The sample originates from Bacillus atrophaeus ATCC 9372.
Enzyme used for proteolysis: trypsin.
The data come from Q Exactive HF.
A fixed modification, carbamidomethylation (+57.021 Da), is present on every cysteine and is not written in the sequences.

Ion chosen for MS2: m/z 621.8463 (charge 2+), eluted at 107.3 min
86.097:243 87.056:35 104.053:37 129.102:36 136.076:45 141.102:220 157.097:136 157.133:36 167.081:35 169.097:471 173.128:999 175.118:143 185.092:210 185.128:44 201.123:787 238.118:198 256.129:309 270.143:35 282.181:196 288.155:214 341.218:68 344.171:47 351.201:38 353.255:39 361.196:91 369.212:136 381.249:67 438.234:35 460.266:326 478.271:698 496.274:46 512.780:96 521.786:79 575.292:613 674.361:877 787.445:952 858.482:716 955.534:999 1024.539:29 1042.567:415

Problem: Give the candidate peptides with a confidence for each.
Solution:
#1 SLSPALVDVWR 99%

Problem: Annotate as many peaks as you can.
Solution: 175.118 -> y1 | 361.196 -> y2 | 460.266 -> y3 | 575.292 -> y4 | 674.361 -> y5 | 787.445 -> y6 | 858.482 -> y7 | 955.534 -> y8 | 478.271 -> y8^2 | 1042.567 -> y9 | 521.786 -> y9^2 | 201.123 -> b2 | 288.155 -> b3 | 344.171 -> y2-NH3 | 512.780 -> y9-H2O^2 | 270.143 -> b3-H2O | 438.234 -> b5-H2O | 173.128 -> a2 | 141.102 -> internal PA-CO | 157.097 -> internal SP-CO | 157.133 -> internal AL-CO | 167.081 -> internal SP-H2O | 169.097 -> internal PA | 185.092 -> internal SP | 185.128 -> internal AL | 238.118 -> internal SPA-H2O | 256.129 -> internal SPA | 282.181 -> internal PAL | 369.212 -> internal LSPA | 381.249 -> internal PALV | 496.274 -> internal PALVD | 86.097 -> immonium L/I

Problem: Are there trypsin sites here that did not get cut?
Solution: Missed cleavages: none.

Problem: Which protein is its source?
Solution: Spore membrane component (BATR1942_09340, A0ABM5LYI6), residues 68 to 78.

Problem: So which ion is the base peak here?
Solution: The ion y8 accounts for m/z 955.534: the last 8 residues (PALVDVWR), charge 1+.

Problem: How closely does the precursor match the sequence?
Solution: The error is +1.0 ppm, given a calculated m/z of 621.8457.